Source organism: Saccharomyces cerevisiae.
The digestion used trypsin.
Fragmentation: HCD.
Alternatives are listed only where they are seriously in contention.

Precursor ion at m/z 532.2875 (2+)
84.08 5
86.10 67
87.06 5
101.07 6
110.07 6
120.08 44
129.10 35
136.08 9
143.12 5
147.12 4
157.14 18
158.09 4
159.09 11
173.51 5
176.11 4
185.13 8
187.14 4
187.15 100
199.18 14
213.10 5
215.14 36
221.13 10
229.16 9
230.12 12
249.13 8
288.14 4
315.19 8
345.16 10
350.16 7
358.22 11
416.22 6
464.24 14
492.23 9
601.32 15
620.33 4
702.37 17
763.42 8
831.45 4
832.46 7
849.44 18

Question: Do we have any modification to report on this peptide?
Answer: Modifications to report: none.

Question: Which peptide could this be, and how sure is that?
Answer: TLFTGWKPN, probability 99%

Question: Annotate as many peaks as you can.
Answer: 230.12 y2, 358.22 y3, 601.32 y5, 702.37 y6, 849.44 y7, 215.14 b2, 416.22 y7-18^2+, 187.15 a2, 221.13 FT-28 internal, 249.13 FT internal, 315.19 WK internal, 345.16 TGW internal, 492.23 FTGW internal, 84.08 K-17 immonium, 86.10 L/I immonium, 87.06 N immonium, 120.08 F immonium, 159.09 W immonium

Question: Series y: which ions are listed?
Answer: y2, y3, y5, y6 and y7.

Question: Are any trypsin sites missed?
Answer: None were missed.